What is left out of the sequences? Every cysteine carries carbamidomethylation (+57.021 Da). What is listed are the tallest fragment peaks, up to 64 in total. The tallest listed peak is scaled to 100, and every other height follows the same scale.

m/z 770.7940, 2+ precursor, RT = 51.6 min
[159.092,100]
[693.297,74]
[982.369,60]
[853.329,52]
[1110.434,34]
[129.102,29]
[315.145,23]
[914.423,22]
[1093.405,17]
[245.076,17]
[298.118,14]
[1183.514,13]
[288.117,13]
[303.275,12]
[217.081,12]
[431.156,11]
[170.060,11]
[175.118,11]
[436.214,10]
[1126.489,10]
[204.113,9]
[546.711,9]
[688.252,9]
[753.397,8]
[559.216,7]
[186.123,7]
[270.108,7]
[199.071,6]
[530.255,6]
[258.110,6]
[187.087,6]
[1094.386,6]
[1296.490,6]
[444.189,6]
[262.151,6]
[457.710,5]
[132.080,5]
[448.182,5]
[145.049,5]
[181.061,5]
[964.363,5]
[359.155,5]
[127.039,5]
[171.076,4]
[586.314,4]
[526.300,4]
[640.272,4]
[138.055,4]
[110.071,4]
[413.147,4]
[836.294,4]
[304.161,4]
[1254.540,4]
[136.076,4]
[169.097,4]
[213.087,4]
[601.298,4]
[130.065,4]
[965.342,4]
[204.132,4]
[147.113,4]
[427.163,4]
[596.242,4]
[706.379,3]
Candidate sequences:
1) DEWQECPCSSSR (firm)
Monoisotopic mass: 1539.5718 Da; Intensity explained: 64%
Peaks accounted for: 159.092 [Imm-W]; 693.297 [y6]; 982.369 [y8]; 853.329 [y7]; 1110.434 [y9]; 315.145 [internal WQ]; 1093.405 [y9-NH3]; 245.076 [b2]; 217.081 [a2]; 431.156 [b3]; 175.118 [y1]; 436.214 [y4]; 546.711 [y9-H2O^2]; 688.252 [b5]; 559.216 [b4]; 258.110 [internal QE]; 1296.490 [y10]; 444.189 [internal EWQ]; 262.151 [y2]; 964.363 [y8-H2O]; 413.147 [b3-H2O]; 836.294 [y7-NH3]; 965.342 [y8-NH3]; 427.163 [y7^2]; 596.242 [y5]

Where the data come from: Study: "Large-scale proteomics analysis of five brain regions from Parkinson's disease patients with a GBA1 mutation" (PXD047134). Sample: Homo sapiens. Protein digestion was performed with trypsin. Tandem mass spectra were obtained on Q Exactive HF by means of HCD fragmentation.